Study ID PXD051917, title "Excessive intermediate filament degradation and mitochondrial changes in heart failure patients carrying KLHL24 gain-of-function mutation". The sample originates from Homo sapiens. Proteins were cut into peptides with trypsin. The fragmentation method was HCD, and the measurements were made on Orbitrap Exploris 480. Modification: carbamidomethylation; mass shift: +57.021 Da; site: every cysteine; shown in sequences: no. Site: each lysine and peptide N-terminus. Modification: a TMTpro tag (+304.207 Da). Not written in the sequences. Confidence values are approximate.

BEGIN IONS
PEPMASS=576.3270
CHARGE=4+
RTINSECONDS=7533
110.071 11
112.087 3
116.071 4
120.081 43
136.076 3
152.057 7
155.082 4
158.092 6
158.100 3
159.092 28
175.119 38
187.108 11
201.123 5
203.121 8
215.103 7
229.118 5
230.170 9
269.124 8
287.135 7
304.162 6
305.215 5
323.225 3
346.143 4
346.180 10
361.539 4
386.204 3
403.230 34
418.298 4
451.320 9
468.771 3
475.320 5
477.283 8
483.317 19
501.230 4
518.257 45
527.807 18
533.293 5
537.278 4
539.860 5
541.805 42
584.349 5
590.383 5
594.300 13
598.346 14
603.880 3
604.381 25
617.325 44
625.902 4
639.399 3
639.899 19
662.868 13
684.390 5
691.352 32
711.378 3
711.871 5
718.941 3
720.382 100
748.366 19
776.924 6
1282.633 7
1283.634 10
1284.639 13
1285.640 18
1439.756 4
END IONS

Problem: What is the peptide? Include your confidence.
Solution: KLDLEAWFPGSGAFR
Confidence in the match: 99%
Alternative assignments: -

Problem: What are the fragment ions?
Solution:
ion	m/z
Imm-F	120.08
y1	175.12
y7	691.35
Imm-W	159.09
b5++	604.38
b6++	639.90
b3++	483.32
y6	594.30
y7++	346.18
y1-NH3	158.09
b4++	539.86
tag ion	305.22
y5	537.28
Imm-R-NH3	112.09

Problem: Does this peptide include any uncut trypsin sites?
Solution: 1 left uncut: after K1.

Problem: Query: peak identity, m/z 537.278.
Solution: The signal at m/z 537.278 is annotated y5: the last 5 residues (SGAFR), charge 1+.

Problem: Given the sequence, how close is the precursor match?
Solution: Calc. m/z 576.3264, error +1.0 ppm.

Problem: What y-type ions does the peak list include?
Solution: y1, y5, y6 and y7.